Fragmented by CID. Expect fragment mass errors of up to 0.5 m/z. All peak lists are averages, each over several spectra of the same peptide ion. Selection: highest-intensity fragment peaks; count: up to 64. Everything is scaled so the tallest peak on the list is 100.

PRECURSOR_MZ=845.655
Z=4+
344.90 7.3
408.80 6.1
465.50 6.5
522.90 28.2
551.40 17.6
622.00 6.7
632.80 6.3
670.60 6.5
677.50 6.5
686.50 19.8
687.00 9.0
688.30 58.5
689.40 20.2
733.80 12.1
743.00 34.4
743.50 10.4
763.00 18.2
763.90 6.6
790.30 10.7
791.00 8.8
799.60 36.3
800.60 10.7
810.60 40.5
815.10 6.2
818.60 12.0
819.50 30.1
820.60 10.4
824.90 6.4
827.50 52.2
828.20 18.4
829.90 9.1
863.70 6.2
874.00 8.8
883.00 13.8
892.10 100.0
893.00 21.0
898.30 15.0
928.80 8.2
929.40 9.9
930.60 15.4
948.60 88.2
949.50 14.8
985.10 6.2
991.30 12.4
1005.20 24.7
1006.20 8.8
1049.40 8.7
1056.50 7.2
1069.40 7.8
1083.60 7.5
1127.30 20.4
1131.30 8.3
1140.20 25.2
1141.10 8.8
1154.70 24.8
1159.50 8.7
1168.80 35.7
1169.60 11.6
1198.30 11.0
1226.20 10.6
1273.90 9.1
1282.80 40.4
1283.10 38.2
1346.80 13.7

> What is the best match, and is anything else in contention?
1. AYQDIGHSIAADELLEEM(+15.99)YIGDLKPGTEER (prob. 0.99)

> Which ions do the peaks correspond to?
344.90 y6++, 408.80 y7++, 465.50 y8++, 522.90 y9++, 551.40 y10++, 622.00 b12++, 632.80 y16+++, 670.60 y17+++, 686.50 b13++, 688.30 y6, 689.40 y6 isotope, 743.00 b14++, 763.00 y13++, 799.60 b15++, 827.50 y14++, 883.00 y15-H2O++, 892.10 y15++, 898.30 b24+++, 928.80 b17++, 929.40 y8, 930.60 y25+++ or b25+++, 948.60 y16++, 1005.20 y17++, 1049.40 y28+++, 1056.50 b10, 1127.30 y19++ or b11, 1140.20 b20++, 1159.50 b21-H2O++, 1168.80 b21++, 1198.30 y21++, 1226.20 b22++, 1282.80 b23++, 1346.80 b24++

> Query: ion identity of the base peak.
m/z 892.10 is y15++: the last 15 residues (EEMYIGDLKPGTEER), charge 2+.

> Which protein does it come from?
Probable cytochrome b5 1 (SPBC29A10.16c, O94391), residues 56 to 85.

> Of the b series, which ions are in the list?
b10, b12, b13, b14, b15, b17, b20, b21, b22, b23 and b24.